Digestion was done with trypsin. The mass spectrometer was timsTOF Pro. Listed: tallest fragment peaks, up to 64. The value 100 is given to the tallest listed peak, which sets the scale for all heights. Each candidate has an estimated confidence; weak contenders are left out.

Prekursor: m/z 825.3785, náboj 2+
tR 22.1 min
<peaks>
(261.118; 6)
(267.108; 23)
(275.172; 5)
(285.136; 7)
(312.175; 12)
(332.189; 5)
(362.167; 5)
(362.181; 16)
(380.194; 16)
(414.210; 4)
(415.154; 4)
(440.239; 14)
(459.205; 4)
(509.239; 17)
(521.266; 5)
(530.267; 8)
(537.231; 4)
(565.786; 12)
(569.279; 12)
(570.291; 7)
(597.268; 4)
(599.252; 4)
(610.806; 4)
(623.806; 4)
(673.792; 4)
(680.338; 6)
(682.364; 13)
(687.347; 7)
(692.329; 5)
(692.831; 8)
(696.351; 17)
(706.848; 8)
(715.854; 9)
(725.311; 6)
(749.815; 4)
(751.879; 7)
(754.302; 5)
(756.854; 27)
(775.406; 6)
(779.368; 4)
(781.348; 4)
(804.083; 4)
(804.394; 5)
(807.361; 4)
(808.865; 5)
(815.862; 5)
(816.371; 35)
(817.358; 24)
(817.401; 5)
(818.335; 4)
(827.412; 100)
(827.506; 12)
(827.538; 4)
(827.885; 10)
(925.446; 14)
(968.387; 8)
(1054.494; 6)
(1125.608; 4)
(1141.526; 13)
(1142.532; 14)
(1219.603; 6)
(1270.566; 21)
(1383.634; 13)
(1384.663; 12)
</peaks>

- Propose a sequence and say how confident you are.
  HELESENELEQHR
Est. probability: 99%

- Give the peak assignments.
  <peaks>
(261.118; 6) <?>
(267.108; 23) <b2>
(275.172; 5) <?>
(285.136; 7) <?>
(312.175; 12) <y2>
(332.189; 5) <?>
(362.167; 5) <?>
(362.181; 16) <b3-H2O>
(380.194; 16) <b3>
(414.210; 4) <?>
(415.154; 4) <?>
(440.239; 14) <y3>
(459.205; 4) <internal-ELES>
(509.239; 17) <b4>
(521.266; 5) <?>
(530.267; 8) <?>
(537.231; 4) <?>
(565.786; 12) <?>
(569.279; 12) <y4>
(570.291; 7) <?>
(597.268; 4) <?>
(599.252; 4) <?>
(610.806; 4) <?>
(623.806; 4) <?>
(673.792; 4) <?>
(680.338; 6) <?>
(682.364; 13) <y5>
(687.347; 7) <?>
(692.329; 5) <y11++>
(692.831; 8) <y11++ M+1>
(696.351; 17) <?>
(706.848; 8) <?>
(715.854; 9) <?>
(725.311; 6) <b6>
(749.815; 4) <?>
(751.879; 7) <?>
(754.302; 5) <?>
(756.854; 27) <y12++>
(775.406; 6) <?>
(779.368; 4) <?>
(781.348; 4) <?>
(804.083; 4) <?>
(804.394; 5) <?>
(807.361; 4) <?>
(808.865; 5) <?>
(815.862; 5) <?>
(816.371; 35) <precursor-H2O++>
(817.358; 24) <?>
(817.401; 5) <?>
(818.335; 4) <?>
(827.412; 100) <?>
(827.506; 12) <?>
(827.538; 4) <?>
(827.885; 10) <?>
(925.446; 14) <y7>
(968.387; 8) <b8>
(1054.494; 6) <y8>
(1125.608; 4) <?>
(1141.526; 13) <y9>
(1142.532; 14) <y9 M+1>
(1219.603; 6) <?>
(1270.566; 21) <y10>
(1383.634; 13) <y11>
(1384.663; 12) <?>
</peaks>

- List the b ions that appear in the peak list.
  b2, b3, b4, b6 and b8.

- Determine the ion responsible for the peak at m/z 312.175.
  m/z 312.175 is due to y2, that is, the last 2 residues (HR), charge 1+.

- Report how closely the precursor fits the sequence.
  -1.0 ppm, based on a calculated m/z of 825.3793.